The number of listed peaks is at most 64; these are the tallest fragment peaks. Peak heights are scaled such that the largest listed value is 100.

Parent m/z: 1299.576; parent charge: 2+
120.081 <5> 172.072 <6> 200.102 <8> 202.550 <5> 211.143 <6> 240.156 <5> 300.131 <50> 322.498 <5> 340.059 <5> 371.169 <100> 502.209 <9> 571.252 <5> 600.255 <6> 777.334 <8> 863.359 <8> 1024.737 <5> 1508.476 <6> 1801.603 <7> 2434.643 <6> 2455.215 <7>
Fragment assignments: 571.252 = y4, 863.359 = y6 +YE, 172.072 = b2 +(carb)-GA, 300.131 = b3 +Q, 371.169 = b4 +A, 502.209 = b5 +M, 777.334 = b7 +QF, 200.102 = int AQ, 211.143 = int PL, 120.081 = immonium F
Matches:
1) (carb)-GAQAMQFGQPLVFDMAYENYM(ox)K (0.40)

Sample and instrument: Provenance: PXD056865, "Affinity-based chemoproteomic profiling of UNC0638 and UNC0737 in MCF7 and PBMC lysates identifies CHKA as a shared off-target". Sampled organism(s): Homo sapiens. Sample details: strain: MCF7; material: whole cell lysate; extract: affinity pull-down on immobilised UNC0965 (biotinylated UNC0638). Cleavage enzyme: trypsin. These spectra were measured on Q Exactive. Fragments with a clear isotope pattern were recalculated as singly charged ions.